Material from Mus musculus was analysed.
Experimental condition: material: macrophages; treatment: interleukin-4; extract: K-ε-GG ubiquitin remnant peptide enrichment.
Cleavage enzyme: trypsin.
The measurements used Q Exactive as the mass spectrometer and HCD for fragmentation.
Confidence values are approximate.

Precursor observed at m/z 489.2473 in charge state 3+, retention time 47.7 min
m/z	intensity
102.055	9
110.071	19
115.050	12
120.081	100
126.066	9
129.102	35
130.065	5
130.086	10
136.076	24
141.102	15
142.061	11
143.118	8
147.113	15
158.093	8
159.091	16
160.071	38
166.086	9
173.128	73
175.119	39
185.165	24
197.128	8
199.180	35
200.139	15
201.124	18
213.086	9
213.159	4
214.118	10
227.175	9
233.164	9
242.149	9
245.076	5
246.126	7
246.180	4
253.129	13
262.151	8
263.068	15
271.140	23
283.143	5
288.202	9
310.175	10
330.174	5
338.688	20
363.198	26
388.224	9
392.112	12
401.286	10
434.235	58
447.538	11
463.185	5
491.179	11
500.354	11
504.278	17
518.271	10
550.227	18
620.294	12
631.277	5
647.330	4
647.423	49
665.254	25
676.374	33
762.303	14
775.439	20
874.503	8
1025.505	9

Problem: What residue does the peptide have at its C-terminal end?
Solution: It is arginine (R).

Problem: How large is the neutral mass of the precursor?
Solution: 1464.720 Da, the result of (m/z minus 1.00728) times 3.

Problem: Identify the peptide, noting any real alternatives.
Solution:
1) SLM[Oxidation]DEVVK[GG]ATSR (prob. 0.99)

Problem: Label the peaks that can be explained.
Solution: [(102.055, "immonium E"), (158.093, "y(1)-NH3+"), (173.128, "a(2)+"), (175.119, "y(1)+"), (201.124, "b(2)+"), (262.151, "y(2)+"), (330.174, "y(5)-NH3++"), (338.688, "y(5)++"), (363.198, "y(3)+"), (388.224, "y(6)++"), (392.112, "int M[Oxidation]DE"), (434.235, "y(4)+"), (463.185, "b(4)+"), (491.179, "int M[Oxidation]DEV"), (676.374, "y(5)+"), (775.439, "y(6)+"), (874.503, "y(7)+")]

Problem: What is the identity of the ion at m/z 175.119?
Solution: What appears at m/z 175.119 is y(1)+, namely the last residue (R), charge 1+.

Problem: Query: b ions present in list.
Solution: b2 and b4.